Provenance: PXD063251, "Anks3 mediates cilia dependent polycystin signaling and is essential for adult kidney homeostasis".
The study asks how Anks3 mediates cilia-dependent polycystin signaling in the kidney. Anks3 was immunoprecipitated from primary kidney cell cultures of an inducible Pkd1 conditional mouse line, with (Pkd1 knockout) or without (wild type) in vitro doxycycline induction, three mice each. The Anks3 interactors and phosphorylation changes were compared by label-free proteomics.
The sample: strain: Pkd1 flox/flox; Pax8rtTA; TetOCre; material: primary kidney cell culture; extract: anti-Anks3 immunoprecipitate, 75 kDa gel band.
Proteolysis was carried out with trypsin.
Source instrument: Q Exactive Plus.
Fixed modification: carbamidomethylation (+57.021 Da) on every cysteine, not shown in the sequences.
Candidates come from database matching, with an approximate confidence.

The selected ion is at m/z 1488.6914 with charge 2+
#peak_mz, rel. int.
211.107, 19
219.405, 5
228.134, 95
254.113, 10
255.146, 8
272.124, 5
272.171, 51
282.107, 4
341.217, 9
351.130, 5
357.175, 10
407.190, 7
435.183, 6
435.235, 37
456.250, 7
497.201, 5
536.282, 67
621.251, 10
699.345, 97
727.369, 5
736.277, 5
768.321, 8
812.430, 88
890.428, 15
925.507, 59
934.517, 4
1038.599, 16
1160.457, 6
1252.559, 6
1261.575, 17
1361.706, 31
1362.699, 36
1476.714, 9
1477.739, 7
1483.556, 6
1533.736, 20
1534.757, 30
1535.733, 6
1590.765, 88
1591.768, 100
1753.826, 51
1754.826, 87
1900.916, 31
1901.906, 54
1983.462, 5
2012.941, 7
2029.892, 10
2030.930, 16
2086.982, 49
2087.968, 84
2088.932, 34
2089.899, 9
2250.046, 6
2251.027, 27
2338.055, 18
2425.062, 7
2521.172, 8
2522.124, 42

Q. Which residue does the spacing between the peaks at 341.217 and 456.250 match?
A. For a gap of 115.033, the match is aspartate (D), with residue mass 115.027.

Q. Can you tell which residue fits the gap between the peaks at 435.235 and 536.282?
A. Taking the difference yields 101.047, in agreement with threonine (T), residue mass 101.048.

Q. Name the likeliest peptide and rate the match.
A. VQIDPSSYGEFYGGDCYIILYTYPR 99%

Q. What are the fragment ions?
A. {"1591.768": "y13 13C", "699.345": "y5", "228.134": "b2", "812.430": "y6", "1590.765": "y13", "1754.826": "y14 13C", "536.282": "y4", "925.507": "y7", "1901.906": "y15 13C", "1753.826": "y14", "272.171": "y2", "2086.982": "y17", "435.235": "y3", "1362.699": "y10 13C", "1900.916": "y15", "1361.706": "y10", "1533.736": "y12", "211.107": "b2-NH3", "1038.599": "y8", "890.428": "b8", "254.113": "int PSS-H2O", "621.251": "int PSSYGE", "357.175": "int QID", "341.217": "b3", "1476.714": "y11", "2521.172": "y21", "255.146": "y2-NH3", "2012.941": "y16-NH3", "456.250": "b4", "2250.046": "y18", "1252.559": "y21-NH3++", "727.369": "b7", "497.201": "int YGEF", "272.124": "int PSS"}

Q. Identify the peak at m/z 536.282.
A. The ion y4 gives the peak at m/z 536.282; it corresponds to the last 4 residues (TYPR), charge 1+.

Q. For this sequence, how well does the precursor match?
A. Taking 1488.6917 as the calculated m/z, the error equals -0.2 ppm.

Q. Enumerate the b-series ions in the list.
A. b2, b3, b4, b7 and b8.